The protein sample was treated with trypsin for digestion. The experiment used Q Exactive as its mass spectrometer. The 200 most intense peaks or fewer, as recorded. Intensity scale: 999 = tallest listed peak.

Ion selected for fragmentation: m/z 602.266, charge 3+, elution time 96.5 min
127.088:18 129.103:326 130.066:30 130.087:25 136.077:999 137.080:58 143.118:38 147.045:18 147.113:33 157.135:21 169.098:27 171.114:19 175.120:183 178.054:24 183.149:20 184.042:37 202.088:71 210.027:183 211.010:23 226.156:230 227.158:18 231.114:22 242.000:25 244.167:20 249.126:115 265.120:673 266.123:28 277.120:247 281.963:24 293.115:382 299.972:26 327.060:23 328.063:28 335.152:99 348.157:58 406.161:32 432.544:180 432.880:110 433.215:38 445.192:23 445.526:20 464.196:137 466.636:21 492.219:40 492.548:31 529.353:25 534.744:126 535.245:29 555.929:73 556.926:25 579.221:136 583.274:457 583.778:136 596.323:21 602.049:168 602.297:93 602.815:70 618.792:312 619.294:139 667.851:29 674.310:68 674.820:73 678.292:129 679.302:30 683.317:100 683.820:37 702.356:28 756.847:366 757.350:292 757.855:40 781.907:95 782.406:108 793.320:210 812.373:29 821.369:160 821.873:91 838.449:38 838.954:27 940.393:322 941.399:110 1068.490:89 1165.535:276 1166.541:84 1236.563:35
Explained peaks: 175.120 is y1, 335.152 is y2, 464.196 is y3, 579.221 is y4, 678.292 is y5, 793.320 is y6, 940.393 is y7, 1068.490 is y8, 534.744 is y8^2, 1165.535 is y9, 583.274 is y9^2, 1236.563 is y10, 618.792 is y10^2, 683.317 is y11^2, 756.847 is y12^2, 821.369 is y13^2, 293.115 is b2, 674.310 is y11-H2O^2, 812.373 is y13-H2O^2, 265.120 is a2, 169.098 is internal AP, 226.156 is internal PK, 249.126 is internal EF-CO, 277.120 is internal EF, 348.157 is internal FEA, 406.161 is internal EFE, 136.077 is immonium Y, 137.080 is immonium Y M+1, 227.158 is internal PK M+1, 266.123 is a2 M+1, 535.245 is y8^2 M+1, 583.778 is y9^2 M+1, 619.294 is y10^2 M+1, 683.820 is y11^2 M+1, 757.350 is y12^2 M+1, 757.855 is y12^2 M+2, 821.873 is y13^2 M+1, 941.399 is y7 M+1, 1166.541 is y9 M+1
Peptide: YEFEAPKFDVDEC[+57.0215]R [very strong]
Mods: carbamidomethylation on C13
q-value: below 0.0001
Neutral mass: 1803.776 Da
Order taken from the database: none